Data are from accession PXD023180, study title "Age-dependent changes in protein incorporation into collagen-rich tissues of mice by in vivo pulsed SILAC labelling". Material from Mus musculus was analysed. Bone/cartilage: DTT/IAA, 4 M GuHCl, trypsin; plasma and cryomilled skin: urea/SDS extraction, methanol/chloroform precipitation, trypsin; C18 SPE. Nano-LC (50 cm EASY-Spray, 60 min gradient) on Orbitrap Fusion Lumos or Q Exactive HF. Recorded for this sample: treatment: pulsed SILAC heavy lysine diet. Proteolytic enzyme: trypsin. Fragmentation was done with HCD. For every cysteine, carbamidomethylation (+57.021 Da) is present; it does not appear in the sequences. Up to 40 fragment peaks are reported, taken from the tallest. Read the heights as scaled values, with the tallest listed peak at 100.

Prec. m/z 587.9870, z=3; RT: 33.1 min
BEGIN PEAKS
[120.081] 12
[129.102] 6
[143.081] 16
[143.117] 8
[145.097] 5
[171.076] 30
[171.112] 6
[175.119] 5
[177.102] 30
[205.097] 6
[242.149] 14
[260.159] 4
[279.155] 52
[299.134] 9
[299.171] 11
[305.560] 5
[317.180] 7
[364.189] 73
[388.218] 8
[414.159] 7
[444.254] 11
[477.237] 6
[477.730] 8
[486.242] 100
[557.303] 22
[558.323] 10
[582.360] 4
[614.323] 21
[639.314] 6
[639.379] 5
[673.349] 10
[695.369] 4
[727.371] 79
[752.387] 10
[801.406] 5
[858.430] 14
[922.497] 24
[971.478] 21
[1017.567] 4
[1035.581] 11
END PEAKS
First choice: GLLGP(ox)KGP(ox)P(ox)GIP(ox)GP(ox)P(ox)GVR
Assignment confidence: 70%
Neutral mass: 1760.939 Da
Assigned peaks: 143.081 int GP(ox)-CO, 143.117 a(2), 171.076 int GP(ox), 171.112 b(2), 175.119 y(1), 242.149 int P(ox)K, 279.155 y(5) 2+, 299.171 int GP(ox)K, 364.189 y(7) 2+, 444.254 y(4), 557.303 y(5), 582.360 b(6), 614.323 y(6), 639.379 b(7), 727.371 y(7), 922.497 b(10), 1017.567 b(11)-H2O, 1035.581 b(11)